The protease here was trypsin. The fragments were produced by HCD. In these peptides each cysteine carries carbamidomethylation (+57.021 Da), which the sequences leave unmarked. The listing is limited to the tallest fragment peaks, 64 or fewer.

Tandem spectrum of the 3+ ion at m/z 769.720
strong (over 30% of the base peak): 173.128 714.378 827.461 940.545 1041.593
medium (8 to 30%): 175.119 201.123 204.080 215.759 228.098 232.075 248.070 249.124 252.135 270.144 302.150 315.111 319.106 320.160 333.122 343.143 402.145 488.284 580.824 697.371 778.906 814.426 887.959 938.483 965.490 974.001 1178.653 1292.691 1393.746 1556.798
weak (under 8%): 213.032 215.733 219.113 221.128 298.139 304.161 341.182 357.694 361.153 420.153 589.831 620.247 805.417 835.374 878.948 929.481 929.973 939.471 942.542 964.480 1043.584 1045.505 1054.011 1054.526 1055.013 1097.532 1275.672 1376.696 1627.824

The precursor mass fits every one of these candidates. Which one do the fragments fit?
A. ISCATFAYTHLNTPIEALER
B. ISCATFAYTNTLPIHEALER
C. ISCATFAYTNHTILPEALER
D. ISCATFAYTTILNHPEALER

C
Matching the b and y ions to the spectrum gives 18 for A, 19 for B, 23 for C and 20 for D.

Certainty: 99%
Assignments: a2+ (173.128), y1+ (175.119), b2+ (201.123), internal-CA-CO (204.080), internal-FA (219.113), internal-TF-CO (221.128), internal-CA (232.075), internal-SC (248.070), internal-TF (249.124), internal-PEA (298.139), internal-ATF-H2O (302.150), y2+ (304.161), internal-CAT-H2O (315.111), internal-SCA (319.106), internal-ATF (320.160), internal-CAT (333.122), b3-H2O+ (343.143), y6++ (357.694), b3+ (361.153), internal-SCAT (420.153), y4+ (488.284), y10-H2O++ (580.824), y10++ (589.831), y12++ (697.371), y6+ (714.378), y13++ (778.906), y14-H2O++ (805.417), y14++ (814.426), y7+ (827.461), y15-H2O++ (878.948), y15++ (887.959), y16-H2O++ (929.481), y16-NH3++ (929.973), y16++ (938.483), y8+ (940.545), y17-NH3++ (965.490), y17++ (974.001), y9+ (1041.593), y18-NH3++ (1045.505), y18++ (1054.011), y19++ (1097.532), y10+ (1178.653), y11-NH3+ (1275.672), y11+ (1292.691), y12+ (1393.746), y13+ (1556.798)